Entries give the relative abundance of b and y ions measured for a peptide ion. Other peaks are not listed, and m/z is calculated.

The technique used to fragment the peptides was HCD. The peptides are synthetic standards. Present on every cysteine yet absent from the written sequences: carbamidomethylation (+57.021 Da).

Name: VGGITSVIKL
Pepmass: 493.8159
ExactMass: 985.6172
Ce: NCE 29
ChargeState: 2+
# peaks
887.556   999 "y9"; 830.535   390 "y8"; 773.513   70 "y7"; 727.435   30 "b8"; 660.429   699 "y6"
614.351   60 "b7"; 559.381   190 "y5"; 515.282   90 "b6"; 472.349   60 "y4"; 428.250   30 "b5"
373.281   160 "y3"; 330.718   20 "y6++"; 327.203   120 "b4"; 260.197   450 "y2"; 214.119   300 "b3"
157.097   370 "b2"; 132.102   40 "y1"

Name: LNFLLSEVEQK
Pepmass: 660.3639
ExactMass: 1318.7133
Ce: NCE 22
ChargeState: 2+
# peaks
1206.636   60 "y10"; 1173.615   50 "b10"; 1092.594   619 "y9"; 1045.556   30 "b9"; 945.525   470 "y8"
916.514   60 "b8"; 832.441   959 "y7"; 817.445   30 "b7"; 719.357   999 "y6"; 688.403   40 "b6"
632.325   180 "y5"; 603.822   60 "y10++"; 601.371   290 "b5"; 546.800   180 "y9++"; 503.282   120 "y4"
488.287   450 "b4"; 404.214   140 "y3"; 375.203   639 "b3"; 275.171   80 "y2"; 228.134   619 "b2"
147.113   80 "y1"

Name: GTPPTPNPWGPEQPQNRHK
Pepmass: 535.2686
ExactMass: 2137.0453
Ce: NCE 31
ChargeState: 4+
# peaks
1190.603   20 "y10"; 1133.581   10 "y9"; 1036.528   20 "y8"; 842.919   60 "y14++"; 779.427   330 "y6"
737.371   250 "y12++"; 694.349   30 "y18+++"; 688.845   220 "y11++"; 665.325   80 "b7"; 660.666   230 "y17+++"
595.805   999 "y10++"; 567.294   380 "y9++"; 562.282   40 "y14+++"; 554.316   40 "y4"; 551.282   20 "b6"
529.931   80 "y13+++"; 518.768   50 "y8++"; 491.916   170 "y12+++"; 454.230   70 "b5"; 397.539   30 "y10+++"
390.217   90 "y6++"; 378.532   80 "y9+++"; 284.172   20 "y2"; 228.130   20 "y5+++"; 159.076   160 "b2"
147.113   130 "y1"

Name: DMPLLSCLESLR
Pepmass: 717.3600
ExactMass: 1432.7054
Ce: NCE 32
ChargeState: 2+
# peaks
1187.645   360 "y10"; 1090.593   240 "y9"; 977.508   859 "y8"; 864.424   999 "y7"; 777.392   240 "y6"
617.362   90 "y5"; 594.326   749 "y10++"; 570.296   30 "b5"; 504.278   90 "y4"; 489.258   20 "y8++"
457.212   100 "b4"; 375.235   110 "y3"; 344.127   180 "b3"; 288.203   30 "y2"; 247.075   120 "b2"
175.119   60 "y1"

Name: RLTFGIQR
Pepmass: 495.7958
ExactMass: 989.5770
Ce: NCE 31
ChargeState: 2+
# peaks
834.483   639 "y7"; 816.473   539 "b7"; 721.399   480 "y6"; 688.414   699 "b6"; 620.352   160 "y5"
575.330   549 "b5"; 518.309   100 "b4"; 473.283   170 "y4"; 416.262   20 "y3"; 371.240   50 "b3"
344.711   10 "b6++"; 303.178   90 "y2"; 288.169   20 "b5++"; 270.192   60 "b2"; 175.119   999 "y1"

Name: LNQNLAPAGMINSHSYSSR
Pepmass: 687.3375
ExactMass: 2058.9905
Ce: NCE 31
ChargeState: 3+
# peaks
1477.685   30 "y14"; 1406.648   210 "y13"; 1309.595   60 "y12"; 1238.558   90 "y11"; 1181.537   40 "y10"
1050.496   140 "y9"; 937.412   230 "y8"; 852.910   30 "y16++"; 823.369   110 "y7"; 795.888   40 "y15++"
739.346   420 "y14++"; 736.337   80 "y6"; 703.828   999 "y13++"; 655.301   100 "y12++"; 654.357   20 "b6"
619.783   150 "y11++"; 599.278   110 "y5"; 591.272   30 "y10++"; 583.320   40 "b5"; 525.752   30 "y9++"
512.246   40 "y4"; 470.236   110 "b4"; 469.210   20 "y8++"; 356.193   90 "b3"; 349.183   40 "y3"
262.151   10 "y2"; 228.134   160 "b2"; 175.119   40 "y1"

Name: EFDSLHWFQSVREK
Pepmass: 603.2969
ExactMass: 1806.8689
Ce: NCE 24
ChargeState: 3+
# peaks
1079.563   30 "y8"; 915.400   10 "b7"; 893.484   50 "y7"; 839.920   120 "y13++"; 831.389   70 "b13++"
766.386   999 "y12++"; 746.416   120 "y6"; 708.873   300 "y11++"; 665.357   160 "y10++"; 618.357   260 "y5"
608.815   310 "y9++"; 540.285   130 "y8++"; 531.325   40 "y4"; 447.246   50 "y7++"; 432.257   40 "y3"
373.711   40 "y6++"; 309.682   20 "y5++"; 277.118   70 "b2"; 147.113   60 "y1"

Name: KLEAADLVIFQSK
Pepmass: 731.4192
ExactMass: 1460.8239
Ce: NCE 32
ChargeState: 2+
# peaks
1333.736   344 "y12"; 1315.726   49 "b12"; 1228.694   82 "b11"; 1220.652   737 "y11"; 1100.635   180 "b10"
1091.609   492 "y10"; 1020.572   426 "y9"; 953.567   475 "b9"; 949.535   377 "y8"; 840.483   622 "b8"
834.508   328 "y7"; 741.414   295 "b7"; 721.424   311 "y6"; 628.330   229 "b6"; 622.356   655 "y5"
513.303   197 "b5"; 509.272   999 "y4"; 477.287   49 "b9++"; 442.266   197 "b4"; 420.745   49 "b8++"
371.229   279 "b3"; 362.203   344 "y3"; 242.186   279 "b2"; 234.145   639 "y2"; 147.113   164 "y1"

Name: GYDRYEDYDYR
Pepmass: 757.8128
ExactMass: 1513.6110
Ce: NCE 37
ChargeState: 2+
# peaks
1177.443   210 "b9"; 1062.416   20 "b8"; 1023.405   50 "y7"; 899.353   220 "b7"; 860.342   30 "y6"
784.326   40 "b6"; 731.299   30 "y5"; 616.273   80 "y4"; 590.257   30 "y8++"; 492.220   50 "b4"
453.209   10 "y3"; 338.182   999 "y2"; 336.119   30 "b3"; 221.092   50 "b2"; 175.119   160 "y1"

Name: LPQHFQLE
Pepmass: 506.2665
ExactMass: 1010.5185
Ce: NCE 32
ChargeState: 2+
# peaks
898.442   340 "y7"; 864.473   70 "b7"; 801.389   20 "y6"; 751.389   999 "b6"; 673.330   160 "y5"
623.330   270 "b5"; 536.271   30 "y4"; 476.262   170 "b4"; 449.725   250 "y7++"; 376.198   559 "b6++"
339.203   40 "b3"; 312.169   30 "b5++"; 261.145   549 "y2"; 211.144   80 "b2"; 148.060   689 "y1"

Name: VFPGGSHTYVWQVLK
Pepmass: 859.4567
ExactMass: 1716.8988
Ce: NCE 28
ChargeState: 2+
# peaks
1471.769   62 "y13"; 1374.716   21 "y12"; 1359.648   31 "b12"; 1173.641   21 "y9"; 1045.510   21 "b10"
1036.583   31 "y8"; 935.535   21 "y7"; 809.922   62 "y14++"; 772.472   21 "y6"; 736.388   999 "y13++"
680.328   31 "b12++"; 673.403   31 "y5"; 260.197   41 "y2"; 247.144   31 "b2"; 147.113   31 "y1"

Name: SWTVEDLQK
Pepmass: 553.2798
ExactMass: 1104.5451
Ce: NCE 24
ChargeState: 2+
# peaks
832.441   999 "y7"; 731.393   230 "y6"; 632.325   180 "y5"; 509.764   30 "y8++"; 503.282   50 "y4"
416.724   20 "y7++"; 388.255   30 "y3"; 375.166   70 "b3"; 275.171   20 "y2"; 274.119   529 "b2"
147.113   30 "y1"

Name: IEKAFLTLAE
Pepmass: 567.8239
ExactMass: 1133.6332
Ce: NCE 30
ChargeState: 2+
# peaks
1021.556   50 "y9"; 987.587   60 "b9"; 916.550   190 "b8"; 892.514   120 "y8"; 803.466   390 "b7"
764.419   30 "y7"; 702.419   160 "b6"; 589.334   100 "b5"; 494.297   30 "b9++"; 458.779   90 "b8++"
442.266   80 "b4"; 433.229   90 "y4"; 402.237   80 "b7++"; 371.229   40 "b3"; 332.182   90 "y3"
243.134   150 "b2"; 219.098   999 "y2"; 148.060   729 "y1"